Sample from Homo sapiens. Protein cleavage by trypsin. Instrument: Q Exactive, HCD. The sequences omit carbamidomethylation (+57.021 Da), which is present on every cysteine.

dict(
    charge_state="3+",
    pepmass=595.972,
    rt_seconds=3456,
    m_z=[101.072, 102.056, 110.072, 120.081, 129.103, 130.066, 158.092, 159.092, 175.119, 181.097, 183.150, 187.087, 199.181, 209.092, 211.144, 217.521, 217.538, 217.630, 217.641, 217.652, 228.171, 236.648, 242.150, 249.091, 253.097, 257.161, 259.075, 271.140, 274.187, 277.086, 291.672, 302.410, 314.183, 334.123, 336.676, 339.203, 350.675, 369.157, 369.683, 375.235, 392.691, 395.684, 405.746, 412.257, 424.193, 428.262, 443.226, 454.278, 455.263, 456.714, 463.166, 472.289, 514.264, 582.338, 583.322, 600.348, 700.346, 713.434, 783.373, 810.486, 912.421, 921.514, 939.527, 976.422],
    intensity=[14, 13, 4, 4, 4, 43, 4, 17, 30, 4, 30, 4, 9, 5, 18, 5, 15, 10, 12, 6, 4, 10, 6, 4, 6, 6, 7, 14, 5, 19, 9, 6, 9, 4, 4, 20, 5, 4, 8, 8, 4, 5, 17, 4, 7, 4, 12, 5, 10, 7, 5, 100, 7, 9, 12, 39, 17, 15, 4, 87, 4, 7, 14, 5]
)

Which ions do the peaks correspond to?
175.119 = y_1, 274.187 = y_2, 375.235 = y_3, 472.289 = y_4, 236.648 = y_4++, 600.348 = y_5, 713.434 = y_6, 810.486 = y_7, 405.746 = y_7++, 939.527 = y_8, 314.183 = b_2, 443.226 = b_3, 514.264 = b_4, 700.346 = b_5, 350.675 = b_5++, 424.193 = b_6++, 976.422 = b_7, 158.092 = y_1-NH3, 257.161 = y_2-NH3, 454.278 = y_4-H2O, 455.263 = y_4-NH3, 582.338 = y_5-H2O, 583.322 = y_5-NH3, 291.672 = y_5-H2O++, 921.514 = y_8-H2O, 912.421 = b_7-CH4SO, 183.150 = internal PL-CO, 211.144 = internal PL, 242.150 = internal LQ, 249.091 = internal M(+15.99)E-CO, 259.075 = internal M(+15.99)E-H2O, 277.086 = internal M(+15.99)E, 334.123 = internal WM(+15.99), 339.203 = internal PLQ, 463.166 = internal WM(+15.99)E, 101.072 = Q immonium, 102.056 = E immonium, 159.092 = W immonium

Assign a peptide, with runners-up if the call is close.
{"AK(+114.04)EAWM(+15.99)EPLQPTVR": "near certain"}

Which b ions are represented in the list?
b2, b3, b4, b5, b6 and b7.

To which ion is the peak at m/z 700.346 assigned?
The signal at m/z 700.346 is annotated b_5: the first 5 residues (AKEAW), charge 1+.

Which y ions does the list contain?
y1, y2, y3, y4, y5, y6, y7 and y8.

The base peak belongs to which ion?
The m/z 472.289 peak is y_4, meaning the last 4 residues (PTVR), charge 1+.